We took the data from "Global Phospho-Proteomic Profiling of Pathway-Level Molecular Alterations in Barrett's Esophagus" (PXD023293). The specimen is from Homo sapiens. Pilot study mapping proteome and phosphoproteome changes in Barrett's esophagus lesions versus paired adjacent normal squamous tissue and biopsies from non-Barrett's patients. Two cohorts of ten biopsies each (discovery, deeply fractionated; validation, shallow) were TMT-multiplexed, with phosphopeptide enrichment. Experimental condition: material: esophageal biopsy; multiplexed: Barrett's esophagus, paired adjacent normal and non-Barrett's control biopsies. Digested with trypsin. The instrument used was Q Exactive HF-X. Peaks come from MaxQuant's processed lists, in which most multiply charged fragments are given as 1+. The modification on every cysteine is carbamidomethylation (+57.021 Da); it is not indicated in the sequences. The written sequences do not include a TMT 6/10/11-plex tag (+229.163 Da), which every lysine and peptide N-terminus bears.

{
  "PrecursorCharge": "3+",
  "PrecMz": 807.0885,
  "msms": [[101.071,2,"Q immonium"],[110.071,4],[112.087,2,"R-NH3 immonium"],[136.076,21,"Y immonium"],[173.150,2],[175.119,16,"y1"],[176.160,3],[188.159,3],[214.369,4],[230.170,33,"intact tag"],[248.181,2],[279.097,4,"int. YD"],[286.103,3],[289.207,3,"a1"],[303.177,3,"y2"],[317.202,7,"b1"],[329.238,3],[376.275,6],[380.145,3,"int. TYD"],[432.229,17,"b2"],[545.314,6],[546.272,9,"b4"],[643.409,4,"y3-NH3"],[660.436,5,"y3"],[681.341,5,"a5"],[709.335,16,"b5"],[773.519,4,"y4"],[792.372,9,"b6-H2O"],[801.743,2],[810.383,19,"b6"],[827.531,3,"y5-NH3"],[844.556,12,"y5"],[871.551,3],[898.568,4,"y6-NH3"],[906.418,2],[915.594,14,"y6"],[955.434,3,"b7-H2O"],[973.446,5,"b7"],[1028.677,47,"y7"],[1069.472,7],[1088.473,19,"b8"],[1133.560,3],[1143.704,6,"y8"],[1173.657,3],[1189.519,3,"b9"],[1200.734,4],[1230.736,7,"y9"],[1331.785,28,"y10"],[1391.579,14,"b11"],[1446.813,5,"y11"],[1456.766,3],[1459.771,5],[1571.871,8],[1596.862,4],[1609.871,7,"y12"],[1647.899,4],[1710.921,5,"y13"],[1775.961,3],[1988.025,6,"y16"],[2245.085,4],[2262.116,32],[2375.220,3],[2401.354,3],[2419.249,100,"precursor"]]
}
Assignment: SDGGYTYDTSDLAAIKQR
Confidence: 0.99
Cleavages seen: 16 of 17 | Source protein: Arginine--tRNA ligase, cytoplasmic (RARS1, P54136) | Protein's organism: Homo sapiens | Order taken from the database: none